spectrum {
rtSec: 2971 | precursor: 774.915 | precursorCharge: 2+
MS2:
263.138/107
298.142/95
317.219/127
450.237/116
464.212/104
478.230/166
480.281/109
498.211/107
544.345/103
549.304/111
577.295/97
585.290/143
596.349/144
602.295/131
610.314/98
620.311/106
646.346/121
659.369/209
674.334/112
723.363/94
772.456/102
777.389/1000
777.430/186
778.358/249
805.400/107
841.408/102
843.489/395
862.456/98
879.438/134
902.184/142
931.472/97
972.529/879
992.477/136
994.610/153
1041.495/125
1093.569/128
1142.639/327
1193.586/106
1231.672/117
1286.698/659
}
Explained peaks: 317.219 -> y3 +AVK; 544.345 -> y5 +NI; 659.369 -> y6 +D; 772.456 -> y7 +L; 843.489 -> y8 +A; 972.529 -> y9 +E; 1142.639 -> y11 +GI; 1286.698 -> y13 +GS; 263.138 -> b2 +VY; 464.212 -> b5 +GSG; 577.295 -> b6 +I; 549.304 -> a6
Top hit: VYGSGIEALDNIAVK (0.99)
Theoretical neutral mass: 1547.8195 Da; Bonds covered: 9 of 14; Neutral mass: 1547.815 Da

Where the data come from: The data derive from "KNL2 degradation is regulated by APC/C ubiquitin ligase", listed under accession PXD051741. Sample origin: Arabidopsis thaliana. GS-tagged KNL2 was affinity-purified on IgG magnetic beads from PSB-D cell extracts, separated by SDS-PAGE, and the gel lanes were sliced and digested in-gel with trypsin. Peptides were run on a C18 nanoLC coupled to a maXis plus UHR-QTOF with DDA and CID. Sample details: extract: IgG bead affinity purification, in-gel tryptic digest. Cleavage enzyme: trypsin. Data were collected on maXis.